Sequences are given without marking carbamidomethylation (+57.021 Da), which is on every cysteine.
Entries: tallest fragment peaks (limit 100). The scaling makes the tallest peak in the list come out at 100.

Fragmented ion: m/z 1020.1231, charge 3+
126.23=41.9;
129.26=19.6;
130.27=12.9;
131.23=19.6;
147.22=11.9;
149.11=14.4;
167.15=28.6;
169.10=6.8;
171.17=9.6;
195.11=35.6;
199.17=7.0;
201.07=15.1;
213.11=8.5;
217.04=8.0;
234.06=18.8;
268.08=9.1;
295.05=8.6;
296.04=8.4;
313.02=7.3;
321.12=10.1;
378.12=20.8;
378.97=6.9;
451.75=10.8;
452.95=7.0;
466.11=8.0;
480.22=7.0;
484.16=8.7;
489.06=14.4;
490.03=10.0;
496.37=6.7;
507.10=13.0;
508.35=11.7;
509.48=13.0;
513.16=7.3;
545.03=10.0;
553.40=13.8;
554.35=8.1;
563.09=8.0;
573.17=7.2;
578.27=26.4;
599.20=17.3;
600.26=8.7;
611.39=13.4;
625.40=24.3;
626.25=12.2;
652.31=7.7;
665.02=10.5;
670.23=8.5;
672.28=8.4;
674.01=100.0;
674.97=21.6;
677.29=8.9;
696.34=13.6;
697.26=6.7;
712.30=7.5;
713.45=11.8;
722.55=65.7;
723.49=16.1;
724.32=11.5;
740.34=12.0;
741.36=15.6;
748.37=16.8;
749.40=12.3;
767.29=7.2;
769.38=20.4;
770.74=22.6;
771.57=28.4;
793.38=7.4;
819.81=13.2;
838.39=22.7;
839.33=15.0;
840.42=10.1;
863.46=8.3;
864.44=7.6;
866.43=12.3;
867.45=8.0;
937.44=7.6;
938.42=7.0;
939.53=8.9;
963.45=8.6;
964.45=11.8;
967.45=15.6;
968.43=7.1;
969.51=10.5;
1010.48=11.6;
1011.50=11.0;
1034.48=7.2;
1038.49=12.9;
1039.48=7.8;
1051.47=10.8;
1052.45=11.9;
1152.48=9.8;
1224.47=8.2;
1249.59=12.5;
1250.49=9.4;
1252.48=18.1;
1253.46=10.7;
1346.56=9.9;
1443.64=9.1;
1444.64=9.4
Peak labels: 147.22 -> y1 | 234.06 -> y2 | 321.12 -> y3 | 378.12 -> y4 | 507.10 -> y5 | 578.27 -> y6 | 677.29 -> y7 | 748.37 -> y8 | 863.46 -> y9 | 964.45 -> y10 | 1051.47 -> y11 | 1152.48 -> y12 | 1249.59 -> y13 | 625.40 -> y13^2 | 1346.56 -> y14 | 674.01 -> y14^2 | 1443.64 -> y15 | 722.55 -> y15^2 | 770.74 -> y16^2 | 819.81 -> y17^2 | 217.04 -> b2 | 838.39 -> b7 | 611.39 -> b11^2 | 1034.48 -> y11-NH3 | 199.17 -> b2-H2O | 740.34 -> b7-H3PO4 | 1052.45 -> b10-H3PO4 | 1252.48 -> b12-H3PO4 | 378.97 -> y4 13C | 839.33 -> b7 13C | 1250.49 -> y13 13C | 1253.46 -> b12-H3PO4 13C | 1444.64 -> y15 13C
Call: [+42.0106]-SSS[+79.9663]PSRNPTNAEAPPPPPTSTDAVAEGSSK
How sure: 60%
Lower-ranked matches: [+42.0106]-SSSPS[+79.9663]RNPTNAEAPPPPPTSTDAVAEGSSK, 25%; [+42.0106]-SS[+79.9663]SPSRNPTNAEAPPPPPTSTDAVAEGSSK, 5%
Positional isomers that this scan does not fully resolve.
Protein: Protein REVEILLE 8 (RVE8, Q8RWU3); Measured neutral mass: 3057.347 Da

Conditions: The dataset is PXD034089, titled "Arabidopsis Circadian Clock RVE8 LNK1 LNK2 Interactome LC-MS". The sample derives from Arabidopsis thaliana. Experimental condition: material: seedlings; medium: half-strength Murashige and Skoog agar with 1% sucrose; setting: 12 h light:12 h dark, 22 °C. Instrument of acquisition: Orbitrap Fusion Lumos. Expect fragment mass errors of up to 0.5 m/z.